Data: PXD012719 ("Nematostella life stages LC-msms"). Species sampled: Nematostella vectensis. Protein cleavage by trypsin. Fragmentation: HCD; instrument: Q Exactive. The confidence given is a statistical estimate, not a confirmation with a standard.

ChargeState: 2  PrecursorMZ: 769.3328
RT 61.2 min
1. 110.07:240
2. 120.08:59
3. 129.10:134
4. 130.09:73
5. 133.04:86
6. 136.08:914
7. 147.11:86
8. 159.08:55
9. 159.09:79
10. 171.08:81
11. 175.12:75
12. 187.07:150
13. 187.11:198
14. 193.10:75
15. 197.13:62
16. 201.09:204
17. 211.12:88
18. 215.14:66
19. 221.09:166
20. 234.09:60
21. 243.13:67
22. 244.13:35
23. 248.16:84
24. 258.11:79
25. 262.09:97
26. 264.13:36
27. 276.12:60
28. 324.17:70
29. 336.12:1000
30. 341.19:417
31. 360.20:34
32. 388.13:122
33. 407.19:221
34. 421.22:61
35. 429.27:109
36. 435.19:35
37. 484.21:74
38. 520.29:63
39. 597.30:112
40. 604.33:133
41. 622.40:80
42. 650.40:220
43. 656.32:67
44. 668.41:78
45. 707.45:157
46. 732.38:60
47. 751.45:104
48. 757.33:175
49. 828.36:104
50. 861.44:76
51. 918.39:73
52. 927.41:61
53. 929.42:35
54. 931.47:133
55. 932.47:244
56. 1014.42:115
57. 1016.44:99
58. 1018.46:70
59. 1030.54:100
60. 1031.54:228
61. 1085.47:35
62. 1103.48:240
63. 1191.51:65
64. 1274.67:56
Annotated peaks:
336.12  b(3)
136.08  Y immonium
1103.48  y(11)
110.07  H immonium
407.19  a(4)
201.09  y(2)-H2O
187.11  int(VS)
757.33  y(7)
221.09  b(2)
187.07  int(GE)
828.36  y(8)
1016.44  y(10)
133.04  C(cam) immonium
258.11  y(3)-H2O
193.10  a(2)
918.39  b(9)
1191.51  b(11)
276.12  y(3)
159.08  int(GE-CO)
1085.47  y(11)-H2O
929.42  y(9)
435.19  b(4)
Candidate: YGDVSSTAHLC(cam)AGEA
ID confidence: 0.99
Calculated monoisotopic mass: 1536.6515 Da
Backbone bonds with an ion: 10 of 14
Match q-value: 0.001
Neutral mass: 1536.651 Da
Specificity: one end was not made by the enzyme